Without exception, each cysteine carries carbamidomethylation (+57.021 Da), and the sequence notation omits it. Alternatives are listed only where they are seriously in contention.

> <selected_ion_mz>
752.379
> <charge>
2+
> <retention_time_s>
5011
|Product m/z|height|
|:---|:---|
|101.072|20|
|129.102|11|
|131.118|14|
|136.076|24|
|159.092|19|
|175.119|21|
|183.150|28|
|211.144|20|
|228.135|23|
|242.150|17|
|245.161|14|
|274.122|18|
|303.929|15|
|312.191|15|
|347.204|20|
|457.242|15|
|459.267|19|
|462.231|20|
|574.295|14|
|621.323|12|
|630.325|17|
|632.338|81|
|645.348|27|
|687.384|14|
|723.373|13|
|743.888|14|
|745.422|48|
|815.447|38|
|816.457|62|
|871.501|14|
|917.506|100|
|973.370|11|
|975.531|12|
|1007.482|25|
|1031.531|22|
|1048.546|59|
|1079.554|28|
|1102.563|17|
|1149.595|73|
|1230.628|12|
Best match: LCQACALLDGLNR (confidence 0.90)
Modified residues: only the fixed ones
Intensity explained: 16%
Backbone bonds with an ion: 8 of 12
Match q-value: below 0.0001
Observed mass: 1502.743 Da
Ion assignments:
- y9, 1031.531
- y1, 175.119
- imm. Q, 101.072
- y4, 459.267
- b2, 274.122
- y10, 1102.563
- y6, 687.384
- y8, 871.501
- y5, 574.295
- y11, 1230.628

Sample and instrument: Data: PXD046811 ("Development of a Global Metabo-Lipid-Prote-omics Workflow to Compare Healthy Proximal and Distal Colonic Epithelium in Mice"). Organism: Mus musculus. Sample conditions: genotype: wild type; health: healthy. Protein digestion was performed with trypsin. Acquisition: HCD on Q Exactive HF-X.